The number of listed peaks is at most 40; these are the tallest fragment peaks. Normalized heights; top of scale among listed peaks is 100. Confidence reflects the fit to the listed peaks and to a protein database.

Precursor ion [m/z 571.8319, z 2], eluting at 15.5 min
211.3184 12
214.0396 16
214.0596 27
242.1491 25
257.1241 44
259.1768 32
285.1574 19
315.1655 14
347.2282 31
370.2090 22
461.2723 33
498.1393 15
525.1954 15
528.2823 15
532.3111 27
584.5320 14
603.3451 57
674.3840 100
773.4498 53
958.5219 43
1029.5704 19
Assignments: 347.2282 is y2 +K[Lactyl]K | 461.2723 is y3 +N | 532.3111 is y4 +A | 603.3451 is y5 +A | 674.3840 is y6 +A | 773.4498 is y7 +V | 958.5219 is y9 +GQ | 1029.5704 is y10 +A | 242.1491 is b3 +IAG | 370.2090 is b4 +Q | 257.1241 is internal AGQ | 285.1574 is internal GQV | 315.1655 is internal NK[Lactyl]
Best hit: IAGQVAAANK[Lactyl]K
How sure: 70%
Competing matches: anything else, 30%
Observed mass: 1141.649 Da

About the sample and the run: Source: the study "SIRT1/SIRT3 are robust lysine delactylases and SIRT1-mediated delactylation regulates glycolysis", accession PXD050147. The sample originates from Homo sapiens. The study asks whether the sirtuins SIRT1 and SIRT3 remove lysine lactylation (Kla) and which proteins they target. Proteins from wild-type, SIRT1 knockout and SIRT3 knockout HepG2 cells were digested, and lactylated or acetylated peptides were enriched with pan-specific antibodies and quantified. Conditions of this sample: strain: HepG2; material: cells; health: hepatoblastoma; genotype: SIRT1 knockout; extract: lysine lactylation peptide enrichment (pan anti-Kla). Enzyme used for proteolysis: trypsin. Recorded with HCD fragmentation (instrument: Q Exactive HF).